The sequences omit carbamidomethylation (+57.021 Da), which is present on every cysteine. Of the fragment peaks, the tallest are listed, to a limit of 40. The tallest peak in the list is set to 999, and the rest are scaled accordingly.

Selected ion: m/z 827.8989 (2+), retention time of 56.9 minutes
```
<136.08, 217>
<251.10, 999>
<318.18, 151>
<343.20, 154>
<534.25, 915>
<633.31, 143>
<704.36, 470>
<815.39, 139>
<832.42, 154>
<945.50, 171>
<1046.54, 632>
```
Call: DYSGSVTLQAVSENGK
P(correct): 0.90
Molecular formula: C69H111N19O28 | Calculated mass: 1653.7846 Da | Matched intensity: 100% | Bonds covered: 7 of 15 | Organism: Streptococcus mutans | Residues whose order the peaks leave open: D1-V6, S12-E13, N14-K16
Fragment ions: 251.10 is a2, 534.25 is y5, 1046.54 is y10, 704.36 is y7, 136.08 is imm Y, 945.50 is y9, 343.20 is TLQ internal, 832.42 is y8, 318.18 is y3, 633.31 is y6, 815.39 is y8-NH3

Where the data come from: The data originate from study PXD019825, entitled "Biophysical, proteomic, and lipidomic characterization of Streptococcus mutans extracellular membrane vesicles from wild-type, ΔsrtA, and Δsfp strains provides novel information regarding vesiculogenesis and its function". The biological source of the sample is Streptococcus mutans serotype C. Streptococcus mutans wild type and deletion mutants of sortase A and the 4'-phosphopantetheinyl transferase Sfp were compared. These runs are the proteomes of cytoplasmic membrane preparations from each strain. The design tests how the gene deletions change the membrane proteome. Digestion was done with trypsin. Mass spectrometer: Q Exactive HF.